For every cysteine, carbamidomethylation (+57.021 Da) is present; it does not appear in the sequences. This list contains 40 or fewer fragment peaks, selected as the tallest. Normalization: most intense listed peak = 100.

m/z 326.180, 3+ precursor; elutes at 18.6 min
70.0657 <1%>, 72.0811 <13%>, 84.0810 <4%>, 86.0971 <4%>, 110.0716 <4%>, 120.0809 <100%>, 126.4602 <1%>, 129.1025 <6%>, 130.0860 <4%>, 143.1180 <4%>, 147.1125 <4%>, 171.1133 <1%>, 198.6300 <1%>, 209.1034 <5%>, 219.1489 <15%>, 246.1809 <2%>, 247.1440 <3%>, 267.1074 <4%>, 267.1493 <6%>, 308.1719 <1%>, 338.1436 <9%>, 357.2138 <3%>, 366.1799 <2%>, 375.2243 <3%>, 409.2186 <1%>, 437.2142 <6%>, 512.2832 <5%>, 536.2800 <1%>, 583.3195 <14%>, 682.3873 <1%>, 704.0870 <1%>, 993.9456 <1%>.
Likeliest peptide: FFVAHEVK
How sure: 0.99
Lower-ranked matches: none in contention
Theoretical neutral mass: 975.5178 Da
Intensity explained: 95%
Cleavages seen: 6 of 7
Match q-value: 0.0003
Neutral mass: 975.518 Da
Residues whose order the peaks leave open: none
Peak identities:
immonium F: 120.0809
int(FV-CO): 219.1489
y5: 583.3195
immonium V: 72.0811
int(AHE): 338.1436
a2: 267.1493
y1-H2O: 129.1025
int(VAHE): 437.2142
int(AH): 209.1034
y4: 512.2832
immonium H: 110.0716
immonium K-NH3: 84.0810
int(VA-CO): 143.1180
y1: 147.1125
int(HE): 267.1074
y1-NH3: 130.0860
y3-H2O: 357.2138
y3: 375.2243
int(FV): 247.1440
y2: 246.1809
b6++: 366.1799
y6: 682.3873
int(VAH): 308.1719
int(VA): 171.1133

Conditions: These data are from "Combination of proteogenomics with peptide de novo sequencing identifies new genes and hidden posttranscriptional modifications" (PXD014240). Sample species: Sordaria macrospora. The sample: strain: R19027 (wild type); genotype: wild type; genome: PRJNA391581; material: mycelium; time: 7 days; medium: BMM liquid medium; method: trypsin digestion, pH 8. Digested with trypsin.